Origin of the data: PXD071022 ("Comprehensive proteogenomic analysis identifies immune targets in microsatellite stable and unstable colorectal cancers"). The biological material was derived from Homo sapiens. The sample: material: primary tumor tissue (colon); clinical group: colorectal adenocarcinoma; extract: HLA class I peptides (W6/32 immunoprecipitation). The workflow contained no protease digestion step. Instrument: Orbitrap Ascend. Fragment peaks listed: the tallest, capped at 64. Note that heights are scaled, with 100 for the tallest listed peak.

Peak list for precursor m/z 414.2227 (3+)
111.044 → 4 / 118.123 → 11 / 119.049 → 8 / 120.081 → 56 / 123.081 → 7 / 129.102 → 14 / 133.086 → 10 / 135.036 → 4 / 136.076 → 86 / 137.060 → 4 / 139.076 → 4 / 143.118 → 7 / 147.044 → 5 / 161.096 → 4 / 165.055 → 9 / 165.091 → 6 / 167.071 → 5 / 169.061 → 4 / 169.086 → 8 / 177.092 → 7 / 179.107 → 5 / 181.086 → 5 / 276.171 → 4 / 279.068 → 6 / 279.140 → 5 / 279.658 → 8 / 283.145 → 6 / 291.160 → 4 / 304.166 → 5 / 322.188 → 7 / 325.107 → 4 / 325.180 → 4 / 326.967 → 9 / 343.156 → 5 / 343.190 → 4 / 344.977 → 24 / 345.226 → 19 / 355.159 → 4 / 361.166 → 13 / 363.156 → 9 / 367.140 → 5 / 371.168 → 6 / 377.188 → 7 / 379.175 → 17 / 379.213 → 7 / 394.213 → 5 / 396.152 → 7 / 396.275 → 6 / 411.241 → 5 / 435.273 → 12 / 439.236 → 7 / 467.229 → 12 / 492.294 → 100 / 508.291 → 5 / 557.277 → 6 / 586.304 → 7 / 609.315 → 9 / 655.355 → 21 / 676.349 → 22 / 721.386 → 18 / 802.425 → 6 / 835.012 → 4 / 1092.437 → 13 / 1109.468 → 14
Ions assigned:
322.188	y2+
435.273	y3+
492.294	y4+
655.355	y5+
802.425	y6+
276.171	b2+
439.236	b3+
586.304	b4+
411.241	a3+
120.081	imm(F)
136.076	imm(Y)
Possible peptides:
1. FKYFYGLRF | 99%
Modified residues: none | Chemical formula: C65H85N13O12 | Theoretical neutral mass: 1239.6441 Da | Intensity explained: 42% | Source protein: 1-acyl-sn-glycerol-3-phosphate acyltransferase beta (AGPAT2, O15120) | Precursor neutral mass: 1239.646 Da